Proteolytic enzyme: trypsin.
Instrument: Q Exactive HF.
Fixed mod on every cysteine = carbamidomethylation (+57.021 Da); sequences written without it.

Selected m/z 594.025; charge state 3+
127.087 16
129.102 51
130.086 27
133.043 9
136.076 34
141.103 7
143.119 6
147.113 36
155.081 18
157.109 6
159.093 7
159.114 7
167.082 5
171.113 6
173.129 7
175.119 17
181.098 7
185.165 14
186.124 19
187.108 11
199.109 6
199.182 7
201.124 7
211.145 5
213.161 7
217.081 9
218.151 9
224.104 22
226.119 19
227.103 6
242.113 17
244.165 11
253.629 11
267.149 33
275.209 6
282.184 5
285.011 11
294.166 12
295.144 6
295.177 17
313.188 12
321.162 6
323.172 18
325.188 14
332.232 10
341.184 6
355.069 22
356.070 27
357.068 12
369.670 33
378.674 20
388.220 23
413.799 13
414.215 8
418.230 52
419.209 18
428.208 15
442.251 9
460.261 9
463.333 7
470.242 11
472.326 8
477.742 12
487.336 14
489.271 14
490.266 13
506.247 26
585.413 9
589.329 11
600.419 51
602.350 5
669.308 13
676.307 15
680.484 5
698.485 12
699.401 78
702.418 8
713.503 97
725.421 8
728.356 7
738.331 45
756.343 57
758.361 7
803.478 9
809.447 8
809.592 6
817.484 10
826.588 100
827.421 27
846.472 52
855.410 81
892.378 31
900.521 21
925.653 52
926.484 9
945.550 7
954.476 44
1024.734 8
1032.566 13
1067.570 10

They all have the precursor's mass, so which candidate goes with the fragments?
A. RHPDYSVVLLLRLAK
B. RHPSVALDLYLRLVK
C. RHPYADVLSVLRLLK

Option A.

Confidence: confident, 99%
Peak identities: 826.588 = y7, 713.503 = y6, 855.410 = b7, 756.343 = b6, 925.653 = y8, 129.102 = y1-H2O, 600.419 = y5, 738.331 = b6-H2O, 954.476 = b8, 147.113 = y1, 136.076 = imm(Y), 369.670 = b6-H2O²⁺, 130.086 = y1-NH3, 827.421 = a7, 506.247 = b4, 378.674 = b6²⁺, 419.209 = b7-H2O²⁺, 428.208 = b7²⁺, 487.336 = y4, 185.165 = int. VL-CO, 669.308 = b5, 413.799 = y7²⁺, 477.742 = b8²⁺, 294.166 = b2, 187.108 = b3-H2O²⁺, 253.629 = b4²⁺, 1067.570 = b9, 817.484 = b14²⁺, 218.151 = y2, 926.484 = a8, 803.478 = y14-H2O²⁺, 1024.734 = y9, 725.421 = b12²⁺, 201.124 = y2-NH3, 213.161 = int. VL, 463.333 = y8²⁺
Probable co-eluting peptide: GPSVFPLAPSSK (2+, m/z 593.83): 155.081 = b2, 242.113 = b3, 341.184 = b4, 418.230 = y4, 602.350 = y6, 699.401 = y7, 846.472 = y8, 1032.566 = y10